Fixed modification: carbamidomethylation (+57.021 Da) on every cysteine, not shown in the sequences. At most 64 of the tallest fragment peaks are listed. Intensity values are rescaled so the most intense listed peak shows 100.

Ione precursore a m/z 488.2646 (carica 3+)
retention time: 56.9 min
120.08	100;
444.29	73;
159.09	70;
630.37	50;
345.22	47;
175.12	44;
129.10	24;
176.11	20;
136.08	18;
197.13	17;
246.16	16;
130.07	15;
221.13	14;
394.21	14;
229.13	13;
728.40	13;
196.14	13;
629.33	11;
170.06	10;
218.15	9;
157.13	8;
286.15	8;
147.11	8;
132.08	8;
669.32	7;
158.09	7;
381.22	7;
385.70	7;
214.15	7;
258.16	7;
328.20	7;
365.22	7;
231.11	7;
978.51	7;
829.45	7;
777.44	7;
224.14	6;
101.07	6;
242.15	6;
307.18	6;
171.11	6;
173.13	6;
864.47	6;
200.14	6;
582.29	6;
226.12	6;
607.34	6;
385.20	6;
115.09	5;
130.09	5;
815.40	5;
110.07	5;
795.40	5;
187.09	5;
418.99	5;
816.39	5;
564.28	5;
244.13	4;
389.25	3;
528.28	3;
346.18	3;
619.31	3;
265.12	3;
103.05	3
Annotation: a1 at 101.07 | immonium F at 120.08 | y1-NH3 at 158.09 | immonium W at 159.09 | internal-VA at 171.11 | y1 at 175.12 | a2 at 214.15 | b2-H2O at 224.14 | y2-NH3 at 229.13 | b2 at 242.15 | internal-DK at 244.13 | y2 at 246.16 | internal-WV-CO at 258.16 | internal-WV at 286.15 | y5-NH3++ at 307.18 | y3-NH3 at 328.20 | y3 at 345.22 | y4 at 444.29 | b5-NH3 at 582.29 | y5 at 630.37 | b6-NH3 at 669.32 | y6 at 777.44 | b7-H2O at 815.40 | b7-NH3 at 816.39 | y7 at 864.47 | y8 at 978.51
Ranked matches: {"QLDKNSFWVVAR": "very strong"}
Formula: C67H103N19O18
Monoisotopic mass: 1461.7728 Da
Precursor error: -0.6 ppm
Intensity explained: 62%
Protein's organism: Dreissena polymorpha
Observed mass: 1461.772 Da
Order taken from the database: Q1-L2, D3-K4
Probably co-isolated: FTVTYFAK (2+, m/z 488.76): y1 at 147.11 | y2 at 218.15 | y3 at 365.22 | y4 at 528.28 | y6 at 728.40 | y7 at 829.45

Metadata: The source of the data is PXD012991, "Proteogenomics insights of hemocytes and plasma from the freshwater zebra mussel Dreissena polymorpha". Material from Dreissena polymorpha was analysed. Proteogenomic study of zebra mussel hemolymph combining RNA-seq-derived protein databases with shotgun proteomics to discover immune proteins in hemocytes and plasma. Four hemolymph-derived protein samples were analysed. Proteins were digested with trypsin. Source instrument: Q Exactive.